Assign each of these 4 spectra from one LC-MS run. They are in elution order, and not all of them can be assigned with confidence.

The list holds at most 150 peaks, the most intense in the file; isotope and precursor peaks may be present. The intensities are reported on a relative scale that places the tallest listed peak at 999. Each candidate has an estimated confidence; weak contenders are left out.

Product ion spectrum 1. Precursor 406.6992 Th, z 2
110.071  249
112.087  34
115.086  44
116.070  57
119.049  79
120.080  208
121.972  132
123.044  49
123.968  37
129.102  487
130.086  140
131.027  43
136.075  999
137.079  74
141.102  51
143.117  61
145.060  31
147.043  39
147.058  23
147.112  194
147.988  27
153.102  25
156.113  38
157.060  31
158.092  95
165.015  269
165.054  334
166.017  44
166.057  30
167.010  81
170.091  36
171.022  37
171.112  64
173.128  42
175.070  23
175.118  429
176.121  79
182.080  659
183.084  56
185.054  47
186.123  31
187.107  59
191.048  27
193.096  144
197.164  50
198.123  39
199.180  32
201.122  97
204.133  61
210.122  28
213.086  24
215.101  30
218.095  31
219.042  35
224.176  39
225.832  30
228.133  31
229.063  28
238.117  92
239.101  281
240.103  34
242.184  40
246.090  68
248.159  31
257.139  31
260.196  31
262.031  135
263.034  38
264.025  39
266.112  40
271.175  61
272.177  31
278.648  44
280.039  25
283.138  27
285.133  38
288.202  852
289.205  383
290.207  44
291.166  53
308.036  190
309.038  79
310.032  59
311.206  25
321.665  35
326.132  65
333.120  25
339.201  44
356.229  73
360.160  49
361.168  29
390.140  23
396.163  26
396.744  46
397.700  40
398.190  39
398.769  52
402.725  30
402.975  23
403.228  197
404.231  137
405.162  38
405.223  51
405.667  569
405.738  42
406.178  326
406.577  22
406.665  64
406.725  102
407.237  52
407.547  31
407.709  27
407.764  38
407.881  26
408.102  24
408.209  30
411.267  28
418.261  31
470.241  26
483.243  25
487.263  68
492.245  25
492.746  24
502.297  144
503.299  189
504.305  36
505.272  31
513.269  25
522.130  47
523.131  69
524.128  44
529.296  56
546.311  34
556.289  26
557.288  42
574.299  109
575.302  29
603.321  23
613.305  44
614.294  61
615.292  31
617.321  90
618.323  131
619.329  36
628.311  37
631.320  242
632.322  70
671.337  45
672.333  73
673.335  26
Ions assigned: y1+ +Y (182.080); y2+ +G (239.101); y3+ +S (326.132); b2+ +KI (242.184); b3+ +N (356.229); b4+ +M (487.263); b5+ +S (574.299); b6+ +G (631.320); b2-H2O+ (224.176); b3-NH3+ (339.201); b4-NH3+ (470.241); b5-H2O+ (556.289); b5-H2O++ (278.648); b6-H2O+ (613.305); b6-NH3+ (614.294); a6+ (603.321); prec-H2O++ (397.700); prec-NH3++ (398.190); int NMS (333.120); int NMSG (390.140); immonium Y (136.075); immonium Y M+1 (137.079); y1+ M+1 (183.084); y2+ M+1 (240.103); b5+ M+1 (575.302); b6-NH3+ M+1 (615.292); b6+ M+1 (632.322)
Top candidate: KINMSGY
Certainty: probable
Termini: one end was not made by the enzyme; Residues the ladder does not order: K1-I2

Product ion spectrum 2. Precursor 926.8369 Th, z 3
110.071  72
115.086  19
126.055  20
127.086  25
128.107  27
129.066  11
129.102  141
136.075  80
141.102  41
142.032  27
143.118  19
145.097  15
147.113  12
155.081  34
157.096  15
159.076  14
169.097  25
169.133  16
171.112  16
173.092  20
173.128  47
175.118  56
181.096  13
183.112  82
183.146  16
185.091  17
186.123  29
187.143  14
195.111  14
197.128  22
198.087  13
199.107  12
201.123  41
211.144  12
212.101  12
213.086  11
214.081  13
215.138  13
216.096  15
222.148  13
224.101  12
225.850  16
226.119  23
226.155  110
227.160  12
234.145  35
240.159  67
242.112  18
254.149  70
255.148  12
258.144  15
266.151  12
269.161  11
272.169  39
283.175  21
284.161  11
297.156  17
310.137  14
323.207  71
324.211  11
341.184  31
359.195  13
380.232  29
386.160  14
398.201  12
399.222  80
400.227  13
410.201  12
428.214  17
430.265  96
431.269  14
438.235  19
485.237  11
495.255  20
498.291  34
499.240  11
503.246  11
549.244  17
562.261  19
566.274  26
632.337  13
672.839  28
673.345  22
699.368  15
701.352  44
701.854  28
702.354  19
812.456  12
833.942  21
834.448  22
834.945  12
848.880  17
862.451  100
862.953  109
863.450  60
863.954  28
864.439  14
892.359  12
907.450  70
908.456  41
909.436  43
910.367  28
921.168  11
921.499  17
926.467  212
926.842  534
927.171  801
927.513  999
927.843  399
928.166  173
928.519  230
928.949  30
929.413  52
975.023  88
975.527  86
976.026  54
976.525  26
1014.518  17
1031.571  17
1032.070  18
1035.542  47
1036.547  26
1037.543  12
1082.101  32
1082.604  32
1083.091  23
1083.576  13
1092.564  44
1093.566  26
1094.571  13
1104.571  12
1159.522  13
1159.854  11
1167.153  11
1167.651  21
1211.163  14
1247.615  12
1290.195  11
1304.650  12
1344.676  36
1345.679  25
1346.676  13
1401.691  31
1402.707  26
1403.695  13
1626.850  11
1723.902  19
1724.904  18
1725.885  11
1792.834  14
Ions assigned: y1+ +R (175.118); y4+ +PYM (566.274); y7+ +PLM (907.450); y8+ +K[+57.0215] (1092.564); y10+ +PD (1304.650); y11+ +P (1401.691); y11++ (701.352); y13+ +PK (1626.850); y14+ +P (1723.902); y14++ (862.451); y16++ +PK (975.023); y17++ +I (1031.571); y18++ +T (1082.101); y20++ +GI (1167.153); b2+ +VT (201.123); b4+ +AS (359.195); b6+ +SG (503.246); y4-NH3+ (549.244); b2-H2O+ (183.112); b3-H2O+ (254.149); b4-H2O+ (341.184); b5-H2O+ (428.214); b6-H2O+ (485.237); b8-H2O+ (699.368); b9-H2O+ (812.456); a2+ (173.128); prec-NH3+++ (921.168); prec+++ (926.842); int SGI (258.144); int PPD (310.137); int PKP (323.207); int PDK[+57.0215] (398.201); int KPPD (438.235); int PPDK[+57.0215] (495.255); int PPKPPD (632.337); immonium Y (136.075); int PKP M+1 (324.211); y11++ M+1 (701.854); y11++ M+2 (702.354); y14++ M+1 (862.953); y14++ M+2 (863.450); y14++ M+3 (863.954); y7+ M+1 (908.456); prec-NH3+++ M+1 (921.499); prec+++ M+1 (927.171); prec+++ M+2 (927.513); prec+++ M+3 (927.843); y16++ M+1 (975.527); y16++ M+2 (976.026); y16++ M+3 (976.525); y17++ M+1 (1032.070); y18++ M+1 (1082.604); y8+ M+1 (1093.566); y8+ M+2 (1094.571); y20++ M+1 (1167.651); y11+ M+1 (1402.707); y14+ M+1 (1724.904)
Top candidate: VTASSGITIPKPPKPPDK[+57.0215]PLMPYMR
Certainty: outside chance
Alternatives: VTASSGITIPKPPK[+57.0215]PPDKPLMPYMR (outside chance); VTASSGITIPKPPKPPD[+57.0215]KPLMPYMR (outside chance)
The fragments leave the site open.

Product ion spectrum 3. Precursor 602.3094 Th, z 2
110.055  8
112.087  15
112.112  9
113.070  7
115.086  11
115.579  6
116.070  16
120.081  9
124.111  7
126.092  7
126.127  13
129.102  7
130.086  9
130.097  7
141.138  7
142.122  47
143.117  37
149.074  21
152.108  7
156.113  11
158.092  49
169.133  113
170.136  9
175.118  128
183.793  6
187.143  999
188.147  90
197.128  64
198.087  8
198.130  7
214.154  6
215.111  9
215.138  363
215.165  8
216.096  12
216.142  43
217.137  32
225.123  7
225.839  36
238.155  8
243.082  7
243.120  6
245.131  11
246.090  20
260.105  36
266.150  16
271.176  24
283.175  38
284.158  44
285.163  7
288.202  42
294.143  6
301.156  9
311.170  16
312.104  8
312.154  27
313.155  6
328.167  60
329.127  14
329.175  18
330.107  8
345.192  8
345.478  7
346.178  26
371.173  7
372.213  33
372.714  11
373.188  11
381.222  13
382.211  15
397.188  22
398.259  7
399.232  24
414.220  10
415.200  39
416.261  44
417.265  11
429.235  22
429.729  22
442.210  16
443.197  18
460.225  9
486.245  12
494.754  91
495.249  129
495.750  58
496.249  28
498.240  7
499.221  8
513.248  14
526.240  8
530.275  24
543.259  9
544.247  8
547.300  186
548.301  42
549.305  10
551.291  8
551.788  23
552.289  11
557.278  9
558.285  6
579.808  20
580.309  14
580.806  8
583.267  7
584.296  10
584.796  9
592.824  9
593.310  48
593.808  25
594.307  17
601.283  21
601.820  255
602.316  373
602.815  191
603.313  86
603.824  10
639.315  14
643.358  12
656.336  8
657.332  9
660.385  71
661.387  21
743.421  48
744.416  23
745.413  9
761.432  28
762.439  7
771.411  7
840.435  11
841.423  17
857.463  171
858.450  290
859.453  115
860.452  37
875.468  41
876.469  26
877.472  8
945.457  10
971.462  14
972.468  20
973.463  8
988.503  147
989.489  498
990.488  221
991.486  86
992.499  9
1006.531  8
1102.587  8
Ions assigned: y1+ +R (175.118); y2+ +L (288.202); y3+ +Q (416.261); y4+ +M (547.300); y5+ +I (660.385); y6+ +T (761.432); y6++ (381.222); y7+ +N[-17.0265] (858.450); y7++ (429.729); y8+ +M (989.489); y8++ (495.249); y9++ +L (551.788); b2+ +TL (215.138); b3+ +M (346.178); b4+ +N[-17.0265] (443.197); b5+ +T (544.247); b6+ +I (657.332); y1-NH3+ (158.092); y2-NH3+ (271.176); y3-NH3+ (399.232); y4-NH3+ (530.275); y5-NH3+ (643.358); y6-H2O+ (743.421); y6-H2O++ (372.213); y7-H2O+ (840.435); y7-NH3+ (841.423); y8-NH3+ (972.468); y8-H2O++ (486.245); b2-H2O+ (197.128); b3-H2O+ (328.167); b6-H2O+ (639.315); a2+ (187.143); a4+ (415.200); prec-H2O++ (593.310); prec++ (602.316); int LM-CO (217.137); int LM (245.131); int MQ (260.105); int N[-17.0265]TI-H2O (294.143); int N[-17.0265]TI (312.154); int IMQ (373.188); immonium R-NH3 (112.087); a2+ M+1 (188.147); b2-H2O+ M+1 (198.130); b2+ M+1 (216.142); int N[-17.0265]TI M+1 (313.155); y6-H2O++ M+1 (372.714); y3+ M+1 (417.265); y8++ M+1 (495.750); y8++ M+2 (496.249); y4+ M+1 (548.301); y4+ M+2 (549.305); y9++ M+1 (552.289); prec-H2O++ M+1 (593.808); prec-H2O++ M+2 (594.307); prec++ M+1 (602.815); prec++ M+2 (603.313); y5+ M+1 (661.387); y6+ M+1 (762.439); y7+ M+1 (859.453); y7+ M+2 (860.452); y8-NH3+ M+1 (973.463); y8+ M+1 (990.488); y8+ M+2 (991.486)
Top candidate: TLMN[-17.0265]TIMQLR
Certainty: favoured

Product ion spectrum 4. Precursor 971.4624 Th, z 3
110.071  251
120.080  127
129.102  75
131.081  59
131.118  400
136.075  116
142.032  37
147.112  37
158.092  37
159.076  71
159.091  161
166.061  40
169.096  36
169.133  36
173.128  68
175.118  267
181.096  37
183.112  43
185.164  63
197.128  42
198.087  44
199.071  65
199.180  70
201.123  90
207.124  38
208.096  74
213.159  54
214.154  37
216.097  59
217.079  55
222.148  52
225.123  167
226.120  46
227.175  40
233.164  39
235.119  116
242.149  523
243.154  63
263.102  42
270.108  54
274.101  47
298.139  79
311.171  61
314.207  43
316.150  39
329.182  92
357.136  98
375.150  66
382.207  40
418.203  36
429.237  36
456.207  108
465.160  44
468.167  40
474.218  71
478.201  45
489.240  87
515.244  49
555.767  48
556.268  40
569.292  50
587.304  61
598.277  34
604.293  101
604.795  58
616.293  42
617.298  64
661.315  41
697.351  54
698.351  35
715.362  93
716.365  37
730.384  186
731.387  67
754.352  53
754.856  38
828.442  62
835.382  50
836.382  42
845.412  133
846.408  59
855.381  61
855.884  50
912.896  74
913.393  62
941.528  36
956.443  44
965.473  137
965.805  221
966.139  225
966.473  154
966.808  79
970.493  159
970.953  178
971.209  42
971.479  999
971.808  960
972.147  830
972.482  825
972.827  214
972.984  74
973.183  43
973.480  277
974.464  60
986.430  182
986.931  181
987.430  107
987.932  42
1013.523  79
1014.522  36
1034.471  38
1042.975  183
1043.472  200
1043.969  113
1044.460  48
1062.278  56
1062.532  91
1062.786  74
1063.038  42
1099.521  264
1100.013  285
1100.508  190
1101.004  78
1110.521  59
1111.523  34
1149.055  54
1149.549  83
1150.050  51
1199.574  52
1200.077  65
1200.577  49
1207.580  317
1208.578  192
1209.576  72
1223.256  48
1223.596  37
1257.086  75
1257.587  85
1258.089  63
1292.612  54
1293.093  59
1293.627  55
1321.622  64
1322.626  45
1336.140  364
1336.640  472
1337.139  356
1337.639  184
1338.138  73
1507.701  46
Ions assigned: y1+ +R (175.118); y3+ +QD (418.203); y4+ +A (489.240); y5+ +Q (617.298); y6+ +L (730.384); y7+ +D (845.412); y9+ +HQ (1110.521); y9++ (555.767); y10+ +P (1207.580); y10++ (604.293); y11+ +N (1321.622); y11++ (661.315); y12+ +W (1507.701); y12++ (754.352); y14++ +SD (855.381); y15++ +D (912.896); y16++ +F (986.430); y17++ +I (1042.975); y18++ +I (1099.521); y19++ +V (1149.055); y20++ +T (1199.574); y21++ +D (1257.086); y22++ +A (1292.612); b2+ +LQ (242.149); b3+ +S (329.182); b5+ +AD (515.244); b6+ +T (616.293); b7+ +V (715.362); b8+ +I (828.442); b9+ +I (941.528); y1-NH3+ (158.092); y8-NH3+ (956.443); b2-NH3+ (225.123); b3-H2O+ (311.171); b4-H2O+ (382.207); b6-H2O+ (598.277); b7-H2O+ (697.351); a2+ (214.154); int SA-CO (131.081); int SA (159.076); int TV-CO (173.128); int TV-H2O (183.112); int VI-CO (185.164); int QS-H2O (198.087); int DT-H2O (199.071); int II-CO (199.180); int TV (201.123); int PH-CO (207.124); int VI (213.159); int QS (216.097); int DT (217.079); int II (227.175); int PH (235.119); int FD (263.102); int SAD (274.101); int DTV-H2O (298.139); int TVI (314.207); int DTV (316.150); int SADT (375.150); int DTVI (429.237); int FDSD (465.160); int PHQD (478.201); immonium H (110.071); immonium F (120.080); immonium W (159.091); b2+ M+1 (243.154); y9++ M+1 (556.268); y10++ M+1 (604.795); b7-H2O+ M+1 (698.351); b7+ M+1 (716.365); y6+ M+1 (731.387); y12++ M+1 (754.856); y7+ M+1 (846.408); y14++ M+1 (855.884); y15++ M+1 (913.393); y16++ M+1 (986.931); y16++ M+2 (987.430); y16++ M+3 (987.932); y17++ M+1 (1043.472); y17++ M+2 (1043.969); y18++ M+1 (1100.013); y18++ M+2 (1100.508); y18++ M+3 (1101.004); y9+ M+1 (1111.523); y19++ M+1 (1149.549); y19++ M+2 (1150.050); y20++ M+1 (1200.077); y20++ M+2 (1200.577); y10+ M+1 (1208.578); y10+ M+2 (1209.576); y21++ M+1 (1257.587); y21++ M+2 (1258.089); y11+ M+1 (1322.626)
Top candidate: LQSADTVIIFDSDWNPHQDLQAQDR
Certainty: secure
Termini: one end was not made by the enzyme; Residues the ladder does not order: L1-Q2, S12-D13, H17-Q18, Q23-D24

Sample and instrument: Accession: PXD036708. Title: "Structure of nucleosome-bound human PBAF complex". The sample material stems from Homo sapiens. Structural study of the recombinant 13-subunit human PBAF chromatin remodeling complex bound to an in vitro acetylated nucleosome in the ADP-BeF3 state. Cross-linking mass spectrometry of the PBAF-nucleosome complex supported cryo-EM model building; the three runs are repeat injections of one cross-linked sample. Sample conditions: strain: Expi293F; material: purified recombinant PBAF complex bound to acetylated nucleosome; treatment: DSS cross-linking with ADP-BeF3. Proteins were cut into peptides with trypsin. These are HCD spectra acquired on Q Exactive.